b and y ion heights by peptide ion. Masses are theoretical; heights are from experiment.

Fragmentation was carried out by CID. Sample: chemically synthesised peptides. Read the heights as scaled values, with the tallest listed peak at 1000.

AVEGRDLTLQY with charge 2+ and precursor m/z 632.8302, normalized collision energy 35
[182.081] 8 <y1>
[257.143] 2 <b5²⁺>
[300.155] 17 <b3>
[310.140] 159 <y2>
[357.177] 3 <b4>
[371.198] 347 <b7²⁺>
[423.224] 91 <y3>
[478.264] 115 <b9²⁺>
[483.256] 30 <y8²⁺>
[513.278] 30 <b5>
[524.271] 148 <y4>
[542.293] 1000 <b10²⁺>
[547.777] 81 <y9²⁺>
[597.312] 27 <y10²⁺>
[628.305] 14 <b6>
[637.356] 1 <y5>
[741.389] 211 <b7>
[752.383] 11 <y6>
[842.437] 262 <b8>
[908.484] 13 <y7>
[955.521] 525 <b9>
[965.505] 47 <y8>
[1083.579] 66 <b10>
[1094.548] 43 <y9>

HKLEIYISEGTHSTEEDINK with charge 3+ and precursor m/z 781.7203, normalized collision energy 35
[245.137] 59 <y4²⁺>
[261.156] 224 <y2>
[266.161] 295 <b2>
[311.190] 43 <b5²⁺>
[374.180] 304 <y6²⁺>
[374.240] 304 <y3>
[379.245] 168 <b3>
[392.721] 77 <b6²⁺>
[449.263] 78 <b7²⁺>
[468.219] 116 <y8²⁺>
[489.267] 303 <y4>
[508.288] 177 <b4>
[557.301] 71 <b9²⁺>
[587.273] 123 <y10²⁺>
[615.784] 239 <y11²⁺>
[618.309] 259 <y5>
[621.372] 250 <b5>
[636.335] 165 <b11²⁺>
[680.305] 323 <y12²⁺>
[704.865] 303 <b12²⁺>
[723.821] 879 <y13²⁺>
[747.352] 346 <y6>
[748.381] 408 <b13²⁺>
[784.435] 15 <b6>
[848.400] 365 <y7>
[861.894] 363 <y15²⁺>
[863.426] 327 <b15²⁺>
[897.519] 180 <b7>
[927.947] 451 <b16²⁺>
[935.432] 604 <y8>
[982.958] 635 <y17²⁺>
[984.551] 193 <b8>
[985.461] 1000 <b17²⁺>
[1042.003] 407 <b18²⁺>
[1072.491] 342 <y9>
[1099.024] 212 <b19²⁺>
[1103.547] 620 <y19²⁺>
[1113.594] 224 <b9>
[1170.615] 65 <b10>
[1173.538] 126 <y10>
[1230.560] 224 <y11>
[1271.663] 208 <b11>
[1446.634] 138 <y13>
[1559.718] 46 <y14>
[1725.844] 8 <b15>
[1835.866] 9 <y16>

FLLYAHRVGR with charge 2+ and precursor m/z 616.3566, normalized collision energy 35
[175.119] 17 <y1>
[232.140] 35 <y2>
[261.160] 234 <b2>
[312.688] 17 <y5²⁺>
[331.209] 128 <y3>
[348.207] 66 <y6²⁺>
[373.205] 18 <b6²⁺>
[374.244] 101 <b3>
[429.738] 151 <y7²⁺>
[451.256] 30 <b7²⁺>
[486.280] 263 <y8²⁺>
[487.310] 81 <y4>
[500.790] 21 <b8²⁺>
[529.301] 45 <b9²⁺>
[537.307] 61 <b4>
[542.822] 91 <y9²⁺>
[608.344] 1000 <b5>
[624.369] 58 <y5>
[695.406] 102 <y6>
[745.403] 101 <b6>
[858.469] 110 <y7>
[901.504] 118 <b7>
[971.553] 57 <y8>
[1000.573] 34 <b8>
[1057.594] 158 <b9>
[1084.637] 37 <y9>

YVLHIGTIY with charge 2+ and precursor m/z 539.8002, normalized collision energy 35
[182.081] 371 <y1>
[263.139] 153 <b2>
[295.165] 119 <y2>
[342.197] 1 <b6²⁺>
[376.223] 21 <b3>
[392.721] 20 <b7²⁺>
[396.213] 12 <y3>
[408.734] 1 <y7²⁺>
[449.263] 169 <b8²⁺>
[453.234] 30 <y4>
[458.269] 2 <y8²⁺>
[513.282] 88 <b4>
[566.318] 61 <y5>
[626.366] 82 <b5>
[683.388] 40 <b6>
[703.377] 59 <y6>
[784.435] 238 <b7>
[816.461] 486 <y7>
[897.519] 1000 <b8>
[915.530] 22 <y8>

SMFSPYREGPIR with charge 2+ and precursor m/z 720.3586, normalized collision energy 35
[219.080] 51 <b2>
[288.203] 23 <y2>
[364.214] 12 <y6²⁺>
[366.148] 74 <b3>
[385.256] 35 <y3>
[435.202] 32 <b7²⁺>
[442.277] 1000 <y4>
[453.180] 33 <b4>
[494.272] 120 <y8²⁺>
[528.234] 7 <b9²⁺>
[537.788] 109 <y9²⁺>
[550.233] 10 <b5>
[571.320] 173 <y5>
[576.761] 7 <b10²⁺>
[611.322] 153 <y10²⁺>
[633.303] 17 <b11²⁺>
[676.843] 56 <y11²⁺>
[713.296] 27 <b6>
[727.421] 8 <y6>
[869.397] 148 <b7>
[890.484] 13 <y7>
[987.537] 38 <y8>
[998.440] 845 <b8>
[1055.462] 92 <b9>
[1074.569] 25 <y9>
[1152.514] 13 <b10>
[1221.637] 12 <y10>
[1265.598] 378 <b11>

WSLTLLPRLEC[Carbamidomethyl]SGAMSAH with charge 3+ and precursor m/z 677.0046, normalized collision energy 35
[223.097] 5 <y4²⁺>
[227.114] 8 <y2>
[274.119] 47 <b2>
[287.126] 2 <y6²⁺>
[314.146] 6 <y3>
[387.203] 13 <b3>
[410.657] 19 <y8²⁺>
[445.186] 19 <y4>
[475.179] 5 <y9²⁺>
[484.290] 10 <b8²⁺>
[488.250] 53 <b4>
[516.224] 15 <y5>
[531.721] 11 <y10²⁺>
[540.832] 11 <b9²⁺>
[573.245] 46 <y6>
[601.334] 57 <b5>
[605.353] 41 <b10²⁺>
[609.771] 24 <y11²⁺>
[658.298] 1000 <y12²⁺>
[660.277] 72 <y7>
[685.368] 4 <b11²⁺>
[714.840] 775 <y13²⁺>
[728.884] 14 <b12²⁺>
[757.395] 15 <b13²⁺>
[771.382] 452 <y14²⁺>
[811.471] 8 <b7>
[820.308] 36 <y8>
[821.906] 647 <y15²⁺>
[858.434] 13 <b15²⁺>
[878.448] 629 <y16²⁺>
[901.950] 16 <b16²⁺>
[921.964] 187 <y17²⁺>
[937.469] 12 <b17²⁺>
[949.350] 42 <y9>
[1062.434] 6 <y10>
[1080.656] 3 <b9>
[1209.699] 2 <b10>
[1315.588] 1 <y12>